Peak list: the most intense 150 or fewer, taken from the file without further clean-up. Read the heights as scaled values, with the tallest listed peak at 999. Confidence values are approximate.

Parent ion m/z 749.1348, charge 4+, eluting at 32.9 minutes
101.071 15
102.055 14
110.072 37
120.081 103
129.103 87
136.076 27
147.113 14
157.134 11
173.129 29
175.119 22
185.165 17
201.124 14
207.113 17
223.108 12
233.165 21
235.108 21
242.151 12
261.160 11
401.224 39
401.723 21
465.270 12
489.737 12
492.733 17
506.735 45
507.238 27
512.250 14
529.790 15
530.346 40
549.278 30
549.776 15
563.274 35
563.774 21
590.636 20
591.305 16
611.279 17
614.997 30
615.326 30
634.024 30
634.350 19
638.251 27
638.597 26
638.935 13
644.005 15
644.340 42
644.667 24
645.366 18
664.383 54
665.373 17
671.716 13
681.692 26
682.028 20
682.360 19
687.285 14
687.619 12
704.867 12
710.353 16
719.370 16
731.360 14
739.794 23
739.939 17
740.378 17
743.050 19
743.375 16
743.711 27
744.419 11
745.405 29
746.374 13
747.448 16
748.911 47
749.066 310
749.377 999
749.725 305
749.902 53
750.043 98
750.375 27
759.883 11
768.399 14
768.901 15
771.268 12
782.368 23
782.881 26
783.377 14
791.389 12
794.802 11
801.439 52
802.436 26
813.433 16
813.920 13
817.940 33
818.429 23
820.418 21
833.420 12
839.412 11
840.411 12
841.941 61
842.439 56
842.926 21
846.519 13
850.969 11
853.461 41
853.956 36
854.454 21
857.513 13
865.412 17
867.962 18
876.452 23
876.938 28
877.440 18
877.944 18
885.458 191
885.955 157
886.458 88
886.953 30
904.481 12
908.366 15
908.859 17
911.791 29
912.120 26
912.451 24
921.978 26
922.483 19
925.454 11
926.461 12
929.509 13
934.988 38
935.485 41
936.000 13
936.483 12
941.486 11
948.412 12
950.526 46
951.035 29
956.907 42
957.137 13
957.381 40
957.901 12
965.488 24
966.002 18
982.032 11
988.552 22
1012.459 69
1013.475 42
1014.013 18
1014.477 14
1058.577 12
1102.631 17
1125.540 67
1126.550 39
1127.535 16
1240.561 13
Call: FLM[Oxidation]DRGFELVSGGTDNHLMLVDLRNK
Certainty: 90%
Modifications: oxidation on M3
Formula: C130H209N37O40S2
Calculated monoisotopic mass: 2992.4899 Da
Error: +6.7 ppm
Explained intensity: 29%
Cleavages seen: 12 of 25
Source protein: Serine hydroxymethyltransferase (glyA, A0A1M6HMU9)
Location: 298-323
Neutral mass: 2992.510 Da
Interpreted peaks: 102.055 (immonium E); 110.072 (immonium H); 120.081 (immonium F); 129.103 (y1-H2O); 147.113 (y1); 233.165 (a2); 261.160 (b2); 506.735 (b8²⁺); 507.238 (b8²⁺ M+1); 530.346 (y4); 563.274 (b9²⁺); 563.774 (b9²⁺ M+1); 590.636 (y16³⁺); 615.326 (b5-CH4SO); 645.366 (y5); 813.433 (y14²⁺); 833.420 (y15-NH3²⁺); 841.941 (y15²⁺); 842.439 (y15²⁺ M+1); 857.513 (y7); 865.412 (b7-H2O); 876.452 (y16-H2O²⁺); 876.938 (y16-NH3²⁺); 877.440 (y16-NH3²⁺ M+1); 877.944 (y16-NH3²⁺ M+2); 885.458 (y16²⁺); 885.955 (y16²⁺ M+1); 886.458 (y16²⁺ M+2); 886.953 (y16²⁺ M+3); 911.791 (b24³⁺); 912.120 (b24³⁺ M+1); 912.451 (b24³⁺ M+2); 926.461 (y17-NH3²⁺); 934.988 (y17²⁺); 935.485 (y17²⁺ M+1); 988.552 (y8); 1012.459 (b8); 1125.540 (b9); 1126.550 (b9 M+1)

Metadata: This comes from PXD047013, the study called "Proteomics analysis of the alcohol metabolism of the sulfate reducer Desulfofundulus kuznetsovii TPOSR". Sample species: Desulfofundulus sp. TPOSR. Sample details: strain: TPOSR (DSM 110707); genome: GCF_011393055.1; material: cells; treatment: lactate (20 mM) as electron donor; time: mid-exponential phase. Enzyme: trypsin. Setup: Orbitrap Exploris 480, HCD.